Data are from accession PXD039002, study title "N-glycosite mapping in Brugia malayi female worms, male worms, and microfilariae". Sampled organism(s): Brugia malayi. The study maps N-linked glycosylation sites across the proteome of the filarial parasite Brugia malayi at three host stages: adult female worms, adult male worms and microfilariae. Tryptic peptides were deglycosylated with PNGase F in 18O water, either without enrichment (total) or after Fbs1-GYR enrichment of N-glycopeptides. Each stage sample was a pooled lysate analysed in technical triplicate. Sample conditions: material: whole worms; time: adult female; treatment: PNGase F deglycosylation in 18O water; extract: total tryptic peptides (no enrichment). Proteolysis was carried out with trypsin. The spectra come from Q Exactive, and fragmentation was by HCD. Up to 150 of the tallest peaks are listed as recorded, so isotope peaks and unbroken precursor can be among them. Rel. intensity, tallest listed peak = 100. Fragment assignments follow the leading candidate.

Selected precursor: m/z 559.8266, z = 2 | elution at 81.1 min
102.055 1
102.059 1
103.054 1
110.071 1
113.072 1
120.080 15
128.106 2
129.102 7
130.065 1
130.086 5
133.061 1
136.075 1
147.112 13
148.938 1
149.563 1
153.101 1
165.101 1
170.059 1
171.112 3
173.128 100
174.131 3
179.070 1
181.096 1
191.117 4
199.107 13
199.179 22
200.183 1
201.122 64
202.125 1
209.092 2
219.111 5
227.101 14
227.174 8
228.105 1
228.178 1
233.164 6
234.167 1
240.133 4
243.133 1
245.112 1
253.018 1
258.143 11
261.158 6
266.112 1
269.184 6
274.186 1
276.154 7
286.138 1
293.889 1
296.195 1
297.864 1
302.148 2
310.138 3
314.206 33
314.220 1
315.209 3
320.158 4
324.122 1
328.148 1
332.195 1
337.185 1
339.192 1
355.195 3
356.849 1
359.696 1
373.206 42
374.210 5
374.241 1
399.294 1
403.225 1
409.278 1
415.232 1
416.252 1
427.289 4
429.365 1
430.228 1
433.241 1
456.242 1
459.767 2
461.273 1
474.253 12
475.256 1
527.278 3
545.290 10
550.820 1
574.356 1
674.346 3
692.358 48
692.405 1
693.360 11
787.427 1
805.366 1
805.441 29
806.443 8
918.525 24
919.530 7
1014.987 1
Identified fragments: y1 +K at 147.112 | y2 +E at 276.154 | y3 +P at 373.206 | y4 +T at 474.253 | y5 +A at 545.290 | y6 +F at 692.358 | y7 +I at 805.441 | y7++ at 403.225 | y8 +L at 918.525 | y8++ at 459.767 | b2 +SL at 201.122 | b3 +L at 314.206 | b4 +I at 427.289 | b5 +F at 574.356 | y1-H2O at 129.102 | y1-NH3 at 130.086 | y2-H2O at 258.143 | y3-H2O at 355.195 | y4-H2O at 456.242 | y5-H2O at 527.278 | y6-H2O at 674.346 | y7-H2O at 787.427 | b3-H2O at 296.195 | b4-H2O at 409.278 | a2 at 173.128 | a4 at 399.294 | parent-H2O++ at 550.820 | int(TP-CO) at 171.112 | int(TP-H2O) at 181.096 | int(FA-CO) at 191.117 | int(TP) at 199.107 | int(LL-CO) at 199.179 | int(PE-H2O) at 209.092 | int(FA) at 219.111 | int(PE) at 227.101 | int(LL) at 227.174 | int(IF-CO) at 233.164 | int(IF) at 261.158 | int(FAT-H2O) at 302.148 | int(TPE-H2O) at 310.138 | int(FAT) at 320.158 | int(TPE) at 328.148 | int(IFA) at 332.195 | int(LIF) at 374.241 | int(IFAT) at 433.241 | imm(E) at 102.055 | imm(F) at 120.080 | a2 M+1 at 174.131 | int(LL-CO) M+1 at 200.183 | b2 M+1 at 202.125 | int(PE) M+1 at 228.105 | int(LL) M+1 at 228.178 | int(IF-CO) M+1 at 234.167 | b3 M+1 at 315.209 | y3 M+1 at 374.210 | y4 M+1 at 475.256 | y6 M+1 at 693.360 | y7 M+1 at 806.443 | y8 M+1 at 919.530
Best match: SLLIFATPEK
How sure: high
Molecular formula: C53H87N11O15; Precursor error: +0.3 ppm; Backbone bonds with an ion: 8 of 9; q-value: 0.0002; Measured neutral mass: 1117.639 Da